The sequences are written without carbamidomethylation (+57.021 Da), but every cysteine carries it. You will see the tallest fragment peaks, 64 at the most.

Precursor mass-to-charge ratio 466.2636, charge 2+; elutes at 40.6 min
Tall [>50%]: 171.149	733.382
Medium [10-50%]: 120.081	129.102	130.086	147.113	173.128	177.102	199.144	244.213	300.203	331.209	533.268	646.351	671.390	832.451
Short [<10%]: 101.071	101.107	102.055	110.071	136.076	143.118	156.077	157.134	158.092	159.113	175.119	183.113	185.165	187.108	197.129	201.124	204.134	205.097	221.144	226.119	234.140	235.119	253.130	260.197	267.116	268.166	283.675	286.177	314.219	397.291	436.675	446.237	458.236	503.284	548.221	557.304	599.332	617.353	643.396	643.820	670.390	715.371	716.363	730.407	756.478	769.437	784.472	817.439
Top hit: VVSLSDGVR [almost certain, 99%]
Modifications: none | Elemental formula: C39H70N12O14 | Calculated mass: 930.5134 Da | Mass error: -0.9 ppm | Backbone bonds with an ion: 7 of 8 | Stretches of unproven order: G7-V8
Peaks accounted for: 175.119 -> y1, 331.209 -> y3, 446.237 -> y4, 533.268 -> y5, 646.351 -> y6, 733.382 -> y7, 832.451 -> y8, 199.144 -> b2, 286.177 -> b3, 158.092 -> y1-NH3, 715.371 -> y7-H2O, 716.363 -> y7-NH3, 268.166 -> b3-H2O, 171.149 -> a2, 159.113 -> int(VS-CO), 173.128 -> int(SL-CO), 183.113 -> int(SL-H2O), 187.108 -> int(VS), 201.124 -> int(SL)

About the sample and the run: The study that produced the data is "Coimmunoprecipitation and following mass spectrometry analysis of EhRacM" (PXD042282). The biological source of the sample is Entamoeba histolytica HM-1:IMSS. Conditions of this sample: strain: HM-1:IMSS; material: trophozoites; genotype: HA-EhRacM overexpression; treatment: DSP crosslinking; medium: BIS medium; extract: anti-HA co-immunoprecipitation eluate. Protein digestion was performed with trypsin. Acquisition was done on Orbitrap Fusion Lumos.